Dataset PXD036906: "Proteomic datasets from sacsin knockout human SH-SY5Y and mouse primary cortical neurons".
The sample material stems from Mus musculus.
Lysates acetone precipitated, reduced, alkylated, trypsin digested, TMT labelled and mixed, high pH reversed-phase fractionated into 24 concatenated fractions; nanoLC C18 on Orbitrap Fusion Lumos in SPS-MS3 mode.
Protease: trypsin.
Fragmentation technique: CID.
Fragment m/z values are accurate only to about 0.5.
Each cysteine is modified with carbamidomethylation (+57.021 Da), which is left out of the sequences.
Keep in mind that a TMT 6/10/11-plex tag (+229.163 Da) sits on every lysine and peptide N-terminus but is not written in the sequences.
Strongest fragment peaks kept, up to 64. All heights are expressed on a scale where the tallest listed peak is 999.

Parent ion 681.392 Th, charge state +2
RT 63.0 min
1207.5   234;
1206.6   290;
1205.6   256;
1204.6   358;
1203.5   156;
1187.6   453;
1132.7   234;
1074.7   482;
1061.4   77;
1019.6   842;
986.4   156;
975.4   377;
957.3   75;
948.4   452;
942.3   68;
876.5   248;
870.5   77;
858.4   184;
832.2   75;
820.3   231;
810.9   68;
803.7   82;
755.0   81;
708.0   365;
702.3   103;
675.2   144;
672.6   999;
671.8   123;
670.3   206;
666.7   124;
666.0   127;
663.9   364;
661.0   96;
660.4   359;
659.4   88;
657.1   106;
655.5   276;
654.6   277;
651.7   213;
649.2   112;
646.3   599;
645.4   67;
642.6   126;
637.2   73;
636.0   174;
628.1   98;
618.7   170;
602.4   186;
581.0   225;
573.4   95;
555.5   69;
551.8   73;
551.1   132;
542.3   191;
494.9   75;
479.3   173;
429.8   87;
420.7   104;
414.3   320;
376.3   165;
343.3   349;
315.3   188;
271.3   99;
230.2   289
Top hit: LAQCSSVVIR 0.99
Matched intensity: 44%; Bond coverage: 9 of 9; Protein's organism: Mus musculus; Measured neutral mass: 1360.769 Da
Annotated peaks:
- y5, 573.4
- y6, 660.4
- y7, 820.3
- y8, 948.4
- y9, 1019.6
- b1, 343.3
- b2, 414.3
- b3, 542.3
- b4, 702.3
- b6, 876.5
- b7, 975.4
- b8, 1074.7
- b9, 1187.6
- y2-NH3, 271.3
- y5-H2O, 555.5
- b6-H2O, 858.4
- b7-H2O, 957.3
- a1, 315.3
- parent-H2O(2+), 672.6